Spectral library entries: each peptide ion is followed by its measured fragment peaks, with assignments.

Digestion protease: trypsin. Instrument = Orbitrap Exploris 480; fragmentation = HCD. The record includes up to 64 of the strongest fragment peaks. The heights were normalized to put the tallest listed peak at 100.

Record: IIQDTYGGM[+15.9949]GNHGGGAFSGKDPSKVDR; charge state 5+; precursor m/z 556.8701
101.072 [10] (Q immonium), 120.081 [13] (F immonium), 129.103 [17],
136.076 [45] (Y immonium), 157.135 [8], 159.078 [4],
175.120 [18] (y1), 189.088 [6], 199.182 [40] (a2),
227.176 [12] (b2), 234.126 [5], 237.126 [9],
244.095 [8] (int(QD)), 262.121 [7], 272.175 [5],
351.203 [35] (y6^2), 355.239 [4] (b3), 389.215 [4] (y3),
391.161 [5], 408.720 [5] (y7^2), 418.210 [5],
487.266 [15], 501.278 [5] (y9^2), 512.743 [6],
539.300 [11], 539.791 [8], 544.791 [12] (y10^2),
548.203 [4], 548.304 [57], 548.795 [100],
553.506 [10], 553.760 [6], 595.963 [5] (y18^3),
596.298 [6] (y18^3 M+1), 602.778 [5], 612.592 [6],
618.796 [6], 619.046 [4], 631.039 [4],
634.791 [17], 635.042 [19], 635.291 [19],
642.987 [4], 645.304 [7], 661.656 [17],
663.980 [11] (y20^3), 673.782 [9], 677.319 [8],
682.990 [69] (y21^3), 691.360 [7], 701.399 [25] (y6),
716.014 [4], 716.354 [6], 716.679 [4],
724.377 [21], 737.345 [24] (y22^3), 739.379 [12] (y15^2),
742.456 [9], 742.967 [6], 771.026 [6] (y23^3),
807.906 [5] (y16^2), 809.370 [9] (y24^3), 816.432 [8] (y7),
853.419 [10]
Chance of being right: 0.99

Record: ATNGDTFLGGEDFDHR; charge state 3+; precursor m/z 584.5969
100.076 [15], 102.055 [8] (E immonium), 110.072 [12] (H immonium),
120.082 [34] (F immonium), 127.087 [14], 129.103 [35],
136.077 [17], 143.119 [81], 145.098 [25] (a2),
157.134 [36], 167.020 [56], 171.114 [24],
172.073 [10], 173.093 [14] (b2), 175.120 [19] (y1),
183.150 [19], 185.130 [20], 211.145 [12],
221.131 [8], 228.135 [24], 244.167 [8],
274.189 [23], 312.180 [31] (y2), 313.225 [12],
316.153 [17], 341.222 [13], 401.205 [10],
413.267 [8], 462.235 [27], 466.703 [13] (y8^2),
486.313 [23], 500.272 [12], 505.810 [8],
523.243 [10] (y9^2), 561.302 [26], 567.956 [8],
568.294 [9], 570.340 [100], 574.279 [8] (y4),
576.766 [14], 580.823 [11], 645.349 [15],
669.409 [38], 689.296 [13] (y5), 700.405 [21],
768.485 [18], 787.399 [9], 799.484 [23],
799.867 [8], 800.359 [17], 825.525 [22],
830.324 [75], 834.418 [16], 838.498 [8],
851.430 [10], 875.359 [11] (y7), 883.504 [19],
928.461 [11], 932.392 [53] (y8), 943.415 [9],
984.552 [36], 1000.433 [78], 1004.526 [20],
1045.479 [20] (y9)
Chance of being right: 0.99

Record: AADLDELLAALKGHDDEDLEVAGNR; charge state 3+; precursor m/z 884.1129
110.072 [10] (H immonium), 115.088 [33] (a2), 120.082 [22],
129.103 [48], 136.077 [22], 143.083 [23] (b2),
159.997 [10], 175.121 [13] (y1), 201.125 [25] (int(DL-CO)),
212.105 [11], 214.765 [10], 229.119 [13] (int(DL)),
258.111 [81] (b3), 343.201 [19] (a4), 344.151 [16],
346.185 [14] (y3), 358.166 [13] (int(LDE)), 371.195 [15] (b4),
417.222 [18] (y4), 441.211 [10], 443.923 [10],
516.296 [18] (y5), 613.311 [12], 615.266 [21] (b6),
645.329 [16] (y6), 700.362 [10], 713.816 [16] (y13^2),
728.349 [17] (b7), 758.420 [24] (y7), 760.709 [13],
764.400 [13], 777.868 [30] (y14^2), 834.402 [22] (y15^2),
834.913 [26], 836.749 [11] (y23^3), 841.438 [12] (b8),
869.930 [41] (y16^2), 873.447 [14] (y8), 875.421 [16],
886.502 [12], 905.446 [100] (y17^2), 961.988 [66] (y18^2),
962.488 [85] (y18^2 M+1), 968.484 [15], 1004.486 [14],
1018.530 [36] (y19^2), 1074.556 [17] (y20-NH3^2), 1083.053 [34] (y20^2),
1083.536 [53], 1117.529 [19] (y10), 1118.514 [14],
1140.576 [65] (y21^2), 1197.119 [22] (y22^2), 1197.604 [27],
1233.563 [17], 1236.626 [14], 1245.638 [17] (y23-H2O^2),
1246.624 [15], 1255.124 [36], 1369.644 [14],
1370.608 [11], 1426.644 [31] (y13), 1427.616 [22],
1554.693 [11]
Chance of being right: 0.99

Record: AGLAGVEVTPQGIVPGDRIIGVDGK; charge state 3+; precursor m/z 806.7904
101.651 [6], 110.072 [10], 120.081 [13],
129.103 [37] (y1-H2O), 136.076 [9], 171.115 [9] (int(GL)),
185.168 [8] (int(IV-CO)), 201.126 [11] (int(VT)), 204.136 [22] (y2),
213.162 [7] (int(IV)), 226.120 [13] (int(PQ)), 242.152 [56] (b3),
243.212 [8], 247.195 [6], 296.199 [9],
299.173 [7] (int(QGI)), 319.163 [6] (y3), 325.188 [10],
342.217 [14] (y7-H2O^2), 356.196 [11], 367.239 [8] (int(GIVP)),
370.211 [14] (b5), 396.226 [12] (int(PQGI)), 424.249 [7],
441.287 [17] (a6), 442.283 [6], 469.278 [8] (b6),
475.257 [9] (y5), 486.263 [10], 495.297 [9] (int(PQGIV)),
563.817 [17] (y11^2), 588.311 [7], 596.338 [12],
598.321 [13] (b7), 599.338 [7], 730.415 [7],
762.431 [9] (y15^2), 810.964 [100] (y16^2), 844.915 [15],
861.490 [43] (y17^2), 890.948 [9], 911.022 [17] (y18^2),
911.520 [23] (y18^2 M+1), 918.452 [17], 962.519 [8],
967.049 [11], 975.549 [43] (y19^2), 991.656 [8],
1025.586 [15], 1053.598 [32] (y21^2), 1054.088 [48],
1089.595 [16], 1105.008 [11], 1126.623 [61] (y11),
1225.693 [21] (y12), 1395.781 [10] (y14), 1620.929 [20] (y16)
Chance of being right: 0.99

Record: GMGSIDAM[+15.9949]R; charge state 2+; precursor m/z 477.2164
104.053 [7] (M immonium), 110.072 [6], 113.062 [6],
113.072 [100], 117.066 [4], 120.082 [7],
129.103 [33], 130.088 [4], 137.556 [3],
141.067 [5], 145.062 [9], 147.114 [6],
157.135 [4], 161.075 [58] (a2), 161.092 [4],
172.044 [4], 173.130 [4], 175.120 [12] (y1),
189.070 [25] (b2), 240.137 [10], 242.080 [9],
244.166 [20], 246.095 [5] (b3), 258.309 [4],
295.162 [6], 311.156 [6] (y5^2), 313.153 [4],
315.118 [4] (b4-H2O), 315.204 [12], 320.425 [3],
329.196 [12] (y3-CH4SO), 333.123 [4] (b4), 361.191 [8],
379.202 [4], 393.194 [13] (y3), 412.222 [13],
419.230 [11], 438.228 [4], 444.222 [23] (y4-CH4SO),
460.252 [3], 492.262 [6], 493.255 [4],
508.222 [42] (y4), 515.322 [19], 557.302 [22],
589.319 [23], 596.377 [5], 621.306 [21] (y5),
644.338 [11] (y6-CH4SO), 674.333 [5], 683.355 [8],
684.346 [6], 686.343 [10], 701.361 [78] (y7-CH4SO),
708.339 [8] (y6), 714.338 [8], 747.338 [8],
749.368 [5], 750.358 [5], 765.358 [66] (y7),
765.518 [6], 794.400 [4], 842.427 [7],
858.377 [4]
Chance of being right: 0.99